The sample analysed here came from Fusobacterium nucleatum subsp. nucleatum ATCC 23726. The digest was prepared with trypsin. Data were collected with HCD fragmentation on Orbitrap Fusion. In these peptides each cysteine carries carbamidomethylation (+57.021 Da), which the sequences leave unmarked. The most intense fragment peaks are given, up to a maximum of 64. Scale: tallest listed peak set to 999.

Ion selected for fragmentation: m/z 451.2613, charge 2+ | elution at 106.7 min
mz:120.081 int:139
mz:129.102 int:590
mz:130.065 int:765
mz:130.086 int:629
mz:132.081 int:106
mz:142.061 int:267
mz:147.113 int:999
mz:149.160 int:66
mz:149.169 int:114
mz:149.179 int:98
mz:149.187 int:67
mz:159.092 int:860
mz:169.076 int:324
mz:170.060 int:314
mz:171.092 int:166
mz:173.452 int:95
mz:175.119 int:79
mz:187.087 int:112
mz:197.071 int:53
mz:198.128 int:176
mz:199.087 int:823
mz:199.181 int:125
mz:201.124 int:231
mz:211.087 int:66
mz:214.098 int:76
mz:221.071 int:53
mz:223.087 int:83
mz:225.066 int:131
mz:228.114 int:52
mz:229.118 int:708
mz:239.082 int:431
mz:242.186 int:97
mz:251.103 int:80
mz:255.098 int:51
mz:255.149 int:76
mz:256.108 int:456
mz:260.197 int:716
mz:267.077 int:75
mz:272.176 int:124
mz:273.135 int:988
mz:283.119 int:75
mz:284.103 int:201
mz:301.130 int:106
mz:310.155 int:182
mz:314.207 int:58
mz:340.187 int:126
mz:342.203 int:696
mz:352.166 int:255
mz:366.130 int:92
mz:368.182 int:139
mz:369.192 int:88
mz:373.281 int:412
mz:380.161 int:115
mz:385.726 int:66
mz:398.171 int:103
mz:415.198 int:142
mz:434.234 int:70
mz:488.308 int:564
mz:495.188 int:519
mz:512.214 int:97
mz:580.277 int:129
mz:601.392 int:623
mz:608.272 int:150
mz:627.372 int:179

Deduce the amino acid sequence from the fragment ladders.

With m/z 451.2613 and charge 2+, the precursor has a neutral mass of 900.508 Da.

Start at 19.018 (water plus a proton) and follow the y series from the C-terminus:
y1 147.113: +128.095 = K
y2 260.197: +113.084 = L/I
y3 373.281: +113.084 = L/I
y4 488.308: +115.027 = D
y5 601.392: +113.084 = L/I
Last y -> MH+ (whole peptide): 300.12 = perhaps H + Y, or N + W (order unknown)

Combined: {300.12}LDLLK. These steps give only the mass of each gap. Mass does not tell L from I, so L stands for either.

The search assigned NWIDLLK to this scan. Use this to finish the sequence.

- NW: calculated 300.122, observed 300.12
Calculated mass 900.507 Da; observed 900.508 Da.

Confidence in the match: secure, 99%
Explained peaks: 147.113 y1 +K, 260.197 y2 +L, 373.281 y3 +L, 488.308 y4 +D, 601.392 y5 +I, 301.130 b2 +NW, 129.102 y1-H2O, 130.086 y1-NH3, 242.186 y2-H2O, 385.726 y6-NH3++, 283.119 b2-H2O, 284.103 b2-NH3, 512.214 b4-NH3, 273.135 a2, 342.203 internal-IDL, 415.198 internal-WID, 159.092 imm(W)